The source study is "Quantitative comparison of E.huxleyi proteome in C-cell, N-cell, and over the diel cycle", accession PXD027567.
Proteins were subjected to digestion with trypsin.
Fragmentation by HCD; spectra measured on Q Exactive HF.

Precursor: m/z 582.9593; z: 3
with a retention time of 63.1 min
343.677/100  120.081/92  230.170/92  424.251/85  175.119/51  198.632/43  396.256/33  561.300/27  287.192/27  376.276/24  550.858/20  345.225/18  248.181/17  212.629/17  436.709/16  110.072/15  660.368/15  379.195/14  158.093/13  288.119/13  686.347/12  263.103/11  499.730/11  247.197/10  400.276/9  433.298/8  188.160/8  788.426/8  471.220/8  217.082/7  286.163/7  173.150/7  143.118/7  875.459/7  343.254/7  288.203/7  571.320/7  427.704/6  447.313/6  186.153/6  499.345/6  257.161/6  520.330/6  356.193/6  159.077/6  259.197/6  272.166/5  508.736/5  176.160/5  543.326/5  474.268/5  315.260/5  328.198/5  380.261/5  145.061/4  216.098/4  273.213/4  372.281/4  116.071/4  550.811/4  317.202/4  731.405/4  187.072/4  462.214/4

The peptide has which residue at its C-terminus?
Residue: arginine (R).

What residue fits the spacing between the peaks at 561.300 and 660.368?
The separation is 99.068, consistent with valine (V) at residue mass 99.068.

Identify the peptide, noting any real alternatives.
[TMT6plex]-GHFDADSGAVSEAVR (confidence 0.99)

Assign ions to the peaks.
175.119 -> y1, 345.225 -> y3, 474.268 -> y4, 561.300 -> y5, 660.368 -> y6, 731.405 -> y7, 788.426 -> y8, 875.459 -> y9, 287.192 -> b1, 424.251 -> b2, 212.629 -> b2²⁺, 571.320 -> b3, 286.163 -> b3²⁺, 686.347 -> b4, 343.677 -> b4²⁺, 379.195 -> b5²⁺, 436.709 -> b6²⁺, 508.736 -> b8²⁺, 158.093 -> y1-NH3, 257.161 -> y2-NH3, 328.198 -> y3-NH3, 427.704 -> b6-H2O²⁺, 471.220 -> b7-H2O²⁺, 499.730 -> b8-H2O²⁺, 259.197 -> a1, 396.256 -> a2, 543.326 -> a3, 145.061 -> internal-SG, 159.077 -> internal-DA-CO, 187.072 -> internal-DA, 216.098 -> internal-SGA, 217.082 -> internal-SE, 263.103 -> internal-FD, 288.119 -> internal-SEA, 110.072 -> immonium H, 120.081 -> immonium F, 230.170 -> tag ion